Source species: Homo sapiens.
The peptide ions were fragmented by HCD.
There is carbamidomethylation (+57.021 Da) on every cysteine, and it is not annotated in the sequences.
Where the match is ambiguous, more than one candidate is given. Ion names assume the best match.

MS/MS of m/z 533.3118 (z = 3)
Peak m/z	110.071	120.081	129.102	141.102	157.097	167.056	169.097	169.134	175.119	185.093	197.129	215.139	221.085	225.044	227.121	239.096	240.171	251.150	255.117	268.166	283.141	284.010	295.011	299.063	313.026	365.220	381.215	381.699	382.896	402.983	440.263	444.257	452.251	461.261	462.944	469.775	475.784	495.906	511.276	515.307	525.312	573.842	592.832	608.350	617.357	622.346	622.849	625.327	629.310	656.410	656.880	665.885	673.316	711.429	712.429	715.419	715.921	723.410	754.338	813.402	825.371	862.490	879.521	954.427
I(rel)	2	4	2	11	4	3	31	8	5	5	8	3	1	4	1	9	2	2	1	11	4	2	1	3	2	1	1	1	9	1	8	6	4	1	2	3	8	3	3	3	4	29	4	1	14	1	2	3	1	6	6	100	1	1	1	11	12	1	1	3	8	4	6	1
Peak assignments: 175.12 is y1; 515.31 is y4; 711.43 is y6; 879.52 is y8; 440.26 is y8++; 475.78 is y9++; 525.31 is y10++; 573.84 is y11++; 617.36 is y12++; 665.89 is y13++; 444.26 is y13+++; 715.42 is y14++; 169.10 is b2; 268.17 is b3; 365.22 is b4; 452.25 is b5; 862.49 is y8-NH3; 608.35 is y12-H2O++; 656.88 is y13-H2O++; 141.10 is a2; 240.17 is a3; 157.10 is int(PS-CO); 169.13 is int(PV-CO); 185.09 is int(PS); 197.13 is int(PV); 381.22 is int(PVPS); 715.92 is y14++ 13C
Ranking:
* APVPSPVAPAPVPSRR (99%)
Elemental formula: C72H120N22O19; Monoisotopic mass: 1596.9100 Da; Error: +2.2 ppm; Share of listed intensity explained: 75%; Protein match: Jupiter microtubule associated homolog 1 (JPT1, Q9UK76); Species: Homo sapiens; Stretches of unproven order: A1-P2, P9-A10, P11-V12, P13-R15